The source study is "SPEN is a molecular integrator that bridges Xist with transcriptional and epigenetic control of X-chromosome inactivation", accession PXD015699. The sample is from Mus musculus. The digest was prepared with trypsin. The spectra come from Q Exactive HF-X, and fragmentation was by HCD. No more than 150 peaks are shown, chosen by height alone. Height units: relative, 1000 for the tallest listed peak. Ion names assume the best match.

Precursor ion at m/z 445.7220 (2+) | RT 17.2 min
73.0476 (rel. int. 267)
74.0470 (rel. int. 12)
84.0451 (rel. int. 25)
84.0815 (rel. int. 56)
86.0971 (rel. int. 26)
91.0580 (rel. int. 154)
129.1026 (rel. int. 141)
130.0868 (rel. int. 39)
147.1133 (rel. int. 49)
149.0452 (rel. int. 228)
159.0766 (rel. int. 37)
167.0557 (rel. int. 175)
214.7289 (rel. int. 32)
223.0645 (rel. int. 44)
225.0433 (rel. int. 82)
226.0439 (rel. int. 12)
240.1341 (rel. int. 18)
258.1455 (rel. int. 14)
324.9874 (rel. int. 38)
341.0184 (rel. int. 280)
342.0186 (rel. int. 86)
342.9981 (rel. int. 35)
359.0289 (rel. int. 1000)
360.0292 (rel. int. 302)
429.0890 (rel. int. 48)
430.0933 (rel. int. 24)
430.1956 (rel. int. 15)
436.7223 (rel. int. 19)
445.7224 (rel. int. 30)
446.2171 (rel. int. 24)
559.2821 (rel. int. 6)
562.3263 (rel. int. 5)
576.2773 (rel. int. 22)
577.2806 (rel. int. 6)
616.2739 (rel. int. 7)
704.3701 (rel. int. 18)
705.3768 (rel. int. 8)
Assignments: 147.1133 -> y1, 576.2773 -> y4, 704.3701 -> y5, 430.1956 -> b4, 616.2739 -> b5, 129.1026 -> y1-H2O, 130.0868 -> y1-NH3, 258.1455 -> y2-NH3, 159.0766 -> a2, 436.7223 -> parent-H2O^2, 445.7224 -> parent^2, 84.0451 -> E-H2O immonium, 84.0815 -> K-NH3 immonium, 577.2806 -> y4 M+1, 705.3768 -> y5 M+1
Top candidate: GEKDWQK, high, 90%
Molecular formula: C39H59N11O13 | Theoretical neutral mass: 889.4294 Da | Precursor mass error: +0.1 ppm | Bonds covered: 5 of 6 | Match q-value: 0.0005 | Precursor neutral mass: 889.429 Da | Order taken from the database: G1-E2